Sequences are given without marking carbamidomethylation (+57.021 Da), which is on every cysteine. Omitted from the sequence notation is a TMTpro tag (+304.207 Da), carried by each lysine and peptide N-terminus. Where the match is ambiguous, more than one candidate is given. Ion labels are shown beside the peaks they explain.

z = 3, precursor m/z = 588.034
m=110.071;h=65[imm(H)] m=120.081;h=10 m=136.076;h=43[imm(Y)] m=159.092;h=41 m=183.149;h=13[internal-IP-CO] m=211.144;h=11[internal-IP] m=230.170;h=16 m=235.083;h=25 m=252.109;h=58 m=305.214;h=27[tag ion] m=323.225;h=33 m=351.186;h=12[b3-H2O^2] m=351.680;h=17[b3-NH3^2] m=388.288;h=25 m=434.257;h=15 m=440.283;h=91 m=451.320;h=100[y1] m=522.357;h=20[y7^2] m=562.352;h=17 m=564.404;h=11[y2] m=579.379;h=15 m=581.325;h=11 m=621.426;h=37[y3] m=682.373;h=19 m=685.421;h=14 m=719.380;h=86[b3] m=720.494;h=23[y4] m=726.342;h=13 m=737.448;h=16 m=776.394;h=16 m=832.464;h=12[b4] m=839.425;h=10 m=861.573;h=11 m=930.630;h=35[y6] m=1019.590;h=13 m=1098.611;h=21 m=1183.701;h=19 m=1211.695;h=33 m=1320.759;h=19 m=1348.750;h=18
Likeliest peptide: NHYIPLVGIK, 0.99
Mods: only the fixed ones; Explained intensity: 47%; Cleavages seen: 6 of 9; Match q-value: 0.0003; Protein match: Deubiquitinating protein VCPIP1 (Vcpip1, Q8CF97); Position in protein: 352-361; Observed mass: 1761.080 Da; Order not fixed by the main ion series: N1-Y3, P5-L6

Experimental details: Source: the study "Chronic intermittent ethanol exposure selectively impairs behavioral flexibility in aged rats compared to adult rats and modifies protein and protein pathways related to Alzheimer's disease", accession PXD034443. Sample species: Rattus norvegicus. The sample: material: hippocampus; time: young adult (8 weeks old at start); tmt mix: ethanol gavage and water gavage rats; fraction: 21. Protein cleavage by trypsin. For these measurements the instrument was Q Exactive HF.